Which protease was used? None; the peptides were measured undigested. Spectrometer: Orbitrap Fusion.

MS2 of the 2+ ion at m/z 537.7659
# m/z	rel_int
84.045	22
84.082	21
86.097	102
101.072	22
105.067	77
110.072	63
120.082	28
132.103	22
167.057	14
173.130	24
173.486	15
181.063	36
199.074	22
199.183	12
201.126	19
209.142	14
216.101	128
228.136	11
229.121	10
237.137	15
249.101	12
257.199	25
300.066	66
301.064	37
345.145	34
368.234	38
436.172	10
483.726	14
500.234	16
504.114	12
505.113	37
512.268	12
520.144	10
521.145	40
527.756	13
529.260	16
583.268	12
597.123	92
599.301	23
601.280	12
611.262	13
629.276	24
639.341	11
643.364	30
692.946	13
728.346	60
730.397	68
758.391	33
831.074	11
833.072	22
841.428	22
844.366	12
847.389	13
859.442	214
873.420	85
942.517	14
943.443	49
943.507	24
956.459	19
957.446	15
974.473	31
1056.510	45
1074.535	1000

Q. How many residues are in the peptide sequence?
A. Peptide length = 9 residues.

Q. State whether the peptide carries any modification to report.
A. No reportable modification.

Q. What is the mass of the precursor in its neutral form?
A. 1073.517 Da, which is the difference m/z − 1.00728 multiplied by 2.

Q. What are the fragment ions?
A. 132.103 (y1), 368.234 (y3), 643.364 (y5), 730.397 (y6), 859.442 (y7), 216.101 (b2), 345.145 (b3), 844.366 (b7), 943.443 (b8), 841.428 (y7-18), 199.074 (b2-17), 529.260 (prec-17^2+), 1074.535 (prec), 500.234 (int(SFQH)), 512.268 (int(FQHV)), 84.045 (Imm-E-18), 86.097 (Imm-L/I), 101.072 (Imm-Q), 110.072 (Imm-H), 120.082 (Imm-F)

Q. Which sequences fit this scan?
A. SQESFQHVL
Confidence: 99%

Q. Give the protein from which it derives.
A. Nesprin-2 (SYNE2, Q8WXH0), residues 800 to 808.

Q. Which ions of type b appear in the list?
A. b2, b3, b7 and b8.